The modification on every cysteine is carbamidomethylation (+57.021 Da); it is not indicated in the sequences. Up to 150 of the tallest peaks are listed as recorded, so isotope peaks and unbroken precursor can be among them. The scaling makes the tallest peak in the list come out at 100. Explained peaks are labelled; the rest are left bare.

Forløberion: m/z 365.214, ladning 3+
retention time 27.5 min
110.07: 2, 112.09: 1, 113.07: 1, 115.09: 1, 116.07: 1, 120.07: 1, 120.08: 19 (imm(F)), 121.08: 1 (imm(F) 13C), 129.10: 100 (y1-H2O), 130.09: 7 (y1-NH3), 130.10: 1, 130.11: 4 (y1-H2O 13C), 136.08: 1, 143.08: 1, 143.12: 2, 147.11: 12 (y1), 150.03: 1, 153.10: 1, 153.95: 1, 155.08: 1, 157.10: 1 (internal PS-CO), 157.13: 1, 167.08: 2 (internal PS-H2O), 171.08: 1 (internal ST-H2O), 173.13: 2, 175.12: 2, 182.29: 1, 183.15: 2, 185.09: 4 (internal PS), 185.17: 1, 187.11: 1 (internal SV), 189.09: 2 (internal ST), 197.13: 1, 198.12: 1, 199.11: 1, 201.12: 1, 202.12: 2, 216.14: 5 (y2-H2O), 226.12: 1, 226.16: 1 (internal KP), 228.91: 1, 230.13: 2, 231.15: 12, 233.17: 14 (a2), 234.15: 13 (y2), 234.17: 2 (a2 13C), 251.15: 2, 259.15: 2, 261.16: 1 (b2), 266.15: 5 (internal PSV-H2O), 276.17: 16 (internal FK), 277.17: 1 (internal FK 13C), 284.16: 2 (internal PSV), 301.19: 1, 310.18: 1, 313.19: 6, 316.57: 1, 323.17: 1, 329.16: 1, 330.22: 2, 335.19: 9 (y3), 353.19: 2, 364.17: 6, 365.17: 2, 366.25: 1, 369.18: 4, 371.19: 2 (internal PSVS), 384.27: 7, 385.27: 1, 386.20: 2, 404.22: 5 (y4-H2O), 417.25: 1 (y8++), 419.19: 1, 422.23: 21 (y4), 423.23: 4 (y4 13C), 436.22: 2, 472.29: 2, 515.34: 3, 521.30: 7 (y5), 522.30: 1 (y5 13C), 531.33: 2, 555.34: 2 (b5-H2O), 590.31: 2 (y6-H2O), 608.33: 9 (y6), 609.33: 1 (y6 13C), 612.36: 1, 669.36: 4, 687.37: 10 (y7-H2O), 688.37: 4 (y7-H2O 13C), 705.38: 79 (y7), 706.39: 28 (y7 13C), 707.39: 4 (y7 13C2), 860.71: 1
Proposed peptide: LFKPSVSTSK (very strong)
Modified residues: none
Chemical formula: C50H84N12O15
Cleavages seen: 8 of 9
Source protein: Electrogenic aspartate/glutamate antiporter SLC25A13, mitochondrial (SLC25A13, Q9UJS0)
Location: 660-669
Residues the ladder does not order: L1-F2

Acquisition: The sample derives from Homo sapiens. The method of fragmentation was HCD.